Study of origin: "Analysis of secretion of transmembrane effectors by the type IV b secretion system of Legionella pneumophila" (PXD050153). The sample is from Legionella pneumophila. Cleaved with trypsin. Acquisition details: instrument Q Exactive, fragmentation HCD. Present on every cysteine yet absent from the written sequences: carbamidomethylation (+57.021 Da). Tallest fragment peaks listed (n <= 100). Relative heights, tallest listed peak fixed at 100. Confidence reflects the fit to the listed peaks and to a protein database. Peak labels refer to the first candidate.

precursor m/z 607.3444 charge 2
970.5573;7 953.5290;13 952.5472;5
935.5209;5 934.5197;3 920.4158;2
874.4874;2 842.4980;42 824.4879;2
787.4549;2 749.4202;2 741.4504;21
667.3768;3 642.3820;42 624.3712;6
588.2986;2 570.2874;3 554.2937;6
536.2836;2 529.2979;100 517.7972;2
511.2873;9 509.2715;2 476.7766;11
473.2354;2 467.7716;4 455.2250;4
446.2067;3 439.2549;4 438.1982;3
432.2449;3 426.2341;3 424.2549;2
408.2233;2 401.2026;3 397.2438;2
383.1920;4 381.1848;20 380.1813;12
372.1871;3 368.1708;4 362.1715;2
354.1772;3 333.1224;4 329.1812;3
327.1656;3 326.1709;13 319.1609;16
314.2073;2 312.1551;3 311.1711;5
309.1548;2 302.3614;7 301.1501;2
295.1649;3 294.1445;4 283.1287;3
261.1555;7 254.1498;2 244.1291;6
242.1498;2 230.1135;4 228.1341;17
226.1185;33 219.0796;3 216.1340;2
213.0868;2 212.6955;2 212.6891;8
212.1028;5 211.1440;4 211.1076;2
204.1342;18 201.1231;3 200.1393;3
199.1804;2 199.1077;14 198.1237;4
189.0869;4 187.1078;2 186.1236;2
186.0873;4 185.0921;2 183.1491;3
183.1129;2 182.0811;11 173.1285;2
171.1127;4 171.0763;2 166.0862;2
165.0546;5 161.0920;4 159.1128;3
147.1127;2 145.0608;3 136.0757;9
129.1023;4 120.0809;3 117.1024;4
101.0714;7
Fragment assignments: y1 = 147.1127; y2 = 204.1342; y3 = 319.1609; y4 = 432.2449; y5 = 529.2979; y6 = 642.3820; y7 = 741.4504; y8 = 842.4980; y9 = 970.5573; b2 = 145.0608; b3 = 244.1291; b4 = 372.1871; b5 = 473.2354; y1-18 = 129.1023; y2-18 = 186.1236; y2-17 = 187.1078; y3-18 = 301.1501; y5-18 = 511.2873; y6-18 = 624.3712; y8-18 = 824.4879; y9-18 = 952.5472; y9-17 = 953.5290; y9-18^2 = 476.7766; b3-18 = 226.1185; b4-18 = 354.1772; b5-18 = 455.2250; b6-18 = 554.2937; b7-18 = 667.3768; a3 = 216.1340; int. TV-28 = 173.1285; int. TV-18 = 183.1129; int. LP-28 = 183.1491; int. VQ-28 = 200.1393; int. TV = 201.1231; int. LP = 211.1440; int. QT-18 = 212.1028; int. VQ = 228.1341; int. QT = 230.1135; int. VQT-18 = 311.1711; int. TVL = 314.2073; int. PLD = 326.1709; int. VQT = 329.1812; int. PLDG = 383.1920; int. LPLD = 439.2549; imm. Q = 101.0714
Call: GSVQTVLPLDGK - 0.99
PTMs: none | Chemical formula: C53H92N14O18 | Precursor error: +2.3 ppm | Explained intensity: 67% | Backbone bonds with an ion: 10 of 11 | Neutral mass: 1212.674 Da